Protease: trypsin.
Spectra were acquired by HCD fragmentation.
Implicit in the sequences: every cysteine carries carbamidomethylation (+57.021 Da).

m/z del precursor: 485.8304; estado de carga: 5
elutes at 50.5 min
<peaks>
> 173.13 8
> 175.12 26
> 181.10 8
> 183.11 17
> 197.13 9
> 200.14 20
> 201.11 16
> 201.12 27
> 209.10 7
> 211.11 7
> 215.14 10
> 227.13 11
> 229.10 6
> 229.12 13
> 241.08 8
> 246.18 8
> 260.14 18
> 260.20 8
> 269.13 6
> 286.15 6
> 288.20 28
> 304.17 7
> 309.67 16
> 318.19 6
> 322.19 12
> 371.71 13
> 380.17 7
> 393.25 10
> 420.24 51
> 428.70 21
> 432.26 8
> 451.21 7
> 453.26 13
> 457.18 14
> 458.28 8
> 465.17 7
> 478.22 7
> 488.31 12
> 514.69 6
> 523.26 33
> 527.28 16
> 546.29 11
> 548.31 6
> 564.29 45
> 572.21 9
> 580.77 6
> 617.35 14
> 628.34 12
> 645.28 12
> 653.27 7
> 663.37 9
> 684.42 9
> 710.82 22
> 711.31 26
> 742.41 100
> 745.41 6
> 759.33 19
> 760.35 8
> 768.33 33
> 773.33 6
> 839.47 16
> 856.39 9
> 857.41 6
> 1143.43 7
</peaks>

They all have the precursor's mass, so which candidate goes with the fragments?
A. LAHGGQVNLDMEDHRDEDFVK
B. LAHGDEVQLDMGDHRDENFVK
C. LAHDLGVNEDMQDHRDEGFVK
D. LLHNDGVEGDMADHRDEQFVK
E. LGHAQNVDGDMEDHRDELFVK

A: LAHGGQVNLDMEDHRDEDFVK. The b and y ions that match come to 11 for A, 5 for B, 6 for C, 4 for D and 5 for E.

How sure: 0.99
Annotation:
- y2, 246.18
- y3, 393.25
- y3^2, 197.13
- y8^2, 523.26
- y9^2, 580.77
- y11^2, 710.82
- y12^2, 768.33
- b3, 322.19
- b6, 564.29
- b7, 663.37
- b20^3, 760.35
- y12-H2O^2, 759.33
- b6-H2O, 546.29
- int HGGQ, 380.17
- y11^2 13C, 711.31